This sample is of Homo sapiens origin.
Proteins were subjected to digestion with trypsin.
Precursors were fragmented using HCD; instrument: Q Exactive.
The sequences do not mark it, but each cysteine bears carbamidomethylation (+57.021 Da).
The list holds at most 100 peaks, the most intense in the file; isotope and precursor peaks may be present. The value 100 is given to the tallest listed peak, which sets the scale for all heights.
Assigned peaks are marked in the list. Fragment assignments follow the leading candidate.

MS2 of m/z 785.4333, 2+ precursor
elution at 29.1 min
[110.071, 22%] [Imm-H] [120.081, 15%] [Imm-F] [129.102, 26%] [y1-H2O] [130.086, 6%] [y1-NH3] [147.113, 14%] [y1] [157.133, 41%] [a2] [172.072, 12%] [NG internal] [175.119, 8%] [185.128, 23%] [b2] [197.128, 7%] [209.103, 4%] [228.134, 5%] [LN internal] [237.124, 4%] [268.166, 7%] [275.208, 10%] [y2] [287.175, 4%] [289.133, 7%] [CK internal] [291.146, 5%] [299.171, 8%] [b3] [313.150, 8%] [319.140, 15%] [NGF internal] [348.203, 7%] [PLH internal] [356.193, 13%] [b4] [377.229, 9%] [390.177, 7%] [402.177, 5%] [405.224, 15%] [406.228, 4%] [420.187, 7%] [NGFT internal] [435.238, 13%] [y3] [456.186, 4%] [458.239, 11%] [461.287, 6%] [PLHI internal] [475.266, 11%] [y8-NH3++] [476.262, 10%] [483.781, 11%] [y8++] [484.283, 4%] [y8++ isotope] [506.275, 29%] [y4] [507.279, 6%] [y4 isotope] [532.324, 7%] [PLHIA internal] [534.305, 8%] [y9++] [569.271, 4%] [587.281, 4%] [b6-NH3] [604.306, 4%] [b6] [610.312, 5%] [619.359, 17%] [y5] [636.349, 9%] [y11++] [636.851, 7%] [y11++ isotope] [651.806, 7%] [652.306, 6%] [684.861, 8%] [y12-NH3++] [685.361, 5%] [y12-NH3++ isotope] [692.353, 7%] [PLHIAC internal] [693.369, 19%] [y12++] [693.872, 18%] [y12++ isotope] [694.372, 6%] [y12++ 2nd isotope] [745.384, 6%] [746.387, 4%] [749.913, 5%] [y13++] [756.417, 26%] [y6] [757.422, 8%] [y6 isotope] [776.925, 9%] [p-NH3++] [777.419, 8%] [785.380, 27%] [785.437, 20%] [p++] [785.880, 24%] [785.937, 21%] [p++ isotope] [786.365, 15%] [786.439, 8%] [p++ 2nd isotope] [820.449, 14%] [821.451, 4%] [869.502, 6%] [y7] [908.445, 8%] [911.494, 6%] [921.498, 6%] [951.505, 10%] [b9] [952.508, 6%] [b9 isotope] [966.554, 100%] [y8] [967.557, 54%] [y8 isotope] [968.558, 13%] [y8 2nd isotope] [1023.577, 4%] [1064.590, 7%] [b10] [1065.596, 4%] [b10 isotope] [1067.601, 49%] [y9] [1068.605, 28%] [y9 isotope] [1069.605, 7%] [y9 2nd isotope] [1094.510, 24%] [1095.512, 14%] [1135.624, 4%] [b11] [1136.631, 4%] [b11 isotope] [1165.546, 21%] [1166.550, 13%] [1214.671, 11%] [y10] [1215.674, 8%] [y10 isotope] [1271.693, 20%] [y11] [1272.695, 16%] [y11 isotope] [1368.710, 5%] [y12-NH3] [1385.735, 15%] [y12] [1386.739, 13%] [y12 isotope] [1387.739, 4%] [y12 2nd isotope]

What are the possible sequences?
ALNGFTPLHIACKK (firm)

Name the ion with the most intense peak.
The ion observed at m/z 966.554 is y8. It represents the last 8 residues (PLHIACKK), charge 1+.

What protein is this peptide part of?
Ankyrin-1 (ANK1, P16157), residues 368 to 381 (not unique: other genes encoding it, 2).

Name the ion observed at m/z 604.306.
Assignment for m/z 604.306: b6, i.e. the first 6 residues (ALNGFT), charge 1+.